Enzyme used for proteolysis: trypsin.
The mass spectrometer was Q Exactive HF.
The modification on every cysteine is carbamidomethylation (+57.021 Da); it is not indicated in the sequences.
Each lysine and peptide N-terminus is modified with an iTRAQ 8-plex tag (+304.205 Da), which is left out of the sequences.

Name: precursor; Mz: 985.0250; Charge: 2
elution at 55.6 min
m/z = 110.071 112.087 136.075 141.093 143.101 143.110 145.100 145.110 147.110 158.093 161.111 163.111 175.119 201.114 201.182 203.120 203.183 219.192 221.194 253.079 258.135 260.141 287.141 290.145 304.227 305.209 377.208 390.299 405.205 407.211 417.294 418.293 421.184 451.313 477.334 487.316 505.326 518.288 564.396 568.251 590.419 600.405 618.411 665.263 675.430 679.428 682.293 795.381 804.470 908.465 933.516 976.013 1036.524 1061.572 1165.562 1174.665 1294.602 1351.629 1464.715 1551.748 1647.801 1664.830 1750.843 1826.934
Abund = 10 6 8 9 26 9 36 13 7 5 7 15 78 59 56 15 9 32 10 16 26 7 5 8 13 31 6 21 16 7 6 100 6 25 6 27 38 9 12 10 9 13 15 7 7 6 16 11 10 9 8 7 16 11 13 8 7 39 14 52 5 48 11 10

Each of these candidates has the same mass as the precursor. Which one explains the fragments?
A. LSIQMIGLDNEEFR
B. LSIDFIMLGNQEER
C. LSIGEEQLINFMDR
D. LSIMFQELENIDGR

LSIGEEQLINFMDR, candidate C. The b and y ions that match come to 7 for A, 7 for B, 21 for C and 7 for D.

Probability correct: 99%
Interpreted peaks: 112.087: R-NH3 immonium, 158.093: y1-NH3, 175.119: y1, 290.145: y2, 305.209: whole tag, 390.299: a1, 418.293: b1, 421.184: y3, 477.334: a2, 487.316: b2-H2O, 505.326: b2, 568.251: y4, 590.419: a3, 600.405: b3-H2O, 618.411: b3, 665.263: y5-NH3, 675.430: b4, 682.293: y5, 795.381: y6, 804.470: b5, 908.465: y7, 933.516: b6, 976.013: p-H2O^2, 1036.524: y8, 1061.572: b7, 1165.562: y9, 1174.665: b8, 1294.602: y10, 1351.629: y11, 1464.715: y12, 1551.748: y13